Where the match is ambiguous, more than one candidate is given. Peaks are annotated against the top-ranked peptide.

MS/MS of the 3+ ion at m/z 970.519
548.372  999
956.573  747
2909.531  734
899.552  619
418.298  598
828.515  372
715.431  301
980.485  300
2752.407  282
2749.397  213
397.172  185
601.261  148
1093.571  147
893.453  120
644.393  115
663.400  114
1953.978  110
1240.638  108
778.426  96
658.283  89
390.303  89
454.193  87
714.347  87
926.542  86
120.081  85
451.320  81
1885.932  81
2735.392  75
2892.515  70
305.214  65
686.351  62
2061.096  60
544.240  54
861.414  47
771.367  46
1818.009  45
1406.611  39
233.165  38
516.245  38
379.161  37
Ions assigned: 451.320 (y1); 548.372 (y2); 663.400 (y3); 778.426 (y4); 893.453 (y5); 980.485 (y6); 1093.571 (y7); 1240.638 (y8); 1953.978 (y15); 418.298 (b1); 644.393 (b3); 715.431 (b4); 828.515 (b5); 899.552 (b6); 956.573 (b7); 390.303 (a1); 2909.531 (prec); 397.172 (int PPSD); 544.240 (int PPSDF); 601.261 (int PPSDFG); 120.081 (Imm-F); 305.214 (whole tag)
Hits:
1. (tmtpro)-IPEALAGPPSDFGLFLSDDDPK(tmtpro) (high)
Mods: a TMTpro tag on the N-terminus and a TMTpro tag on K22 | Formula: C121[13C]14H207N25[15N]4O41 | Calculated monoisotopic mass: 2908.5355 Da | Protein: Talin 1 (Tln1, G3V852) | Residues: 36-57 | Taxon: Rattus norvegicus | Measured neutral mass: 2908.535 Da | Order taken from the database: P2-E3, P8-L14

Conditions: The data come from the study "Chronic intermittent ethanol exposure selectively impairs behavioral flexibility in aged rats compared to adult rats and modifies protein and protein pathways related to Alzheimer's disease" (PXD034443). The specimen is from Rattus norvegicus. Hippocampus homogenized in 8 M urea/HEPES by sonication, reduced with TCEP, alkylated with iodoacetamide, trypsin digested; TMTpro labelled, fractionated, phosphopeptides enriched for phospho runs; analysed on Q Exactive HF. For digestion, trypsin was used. Spectra from Q Exactive HF.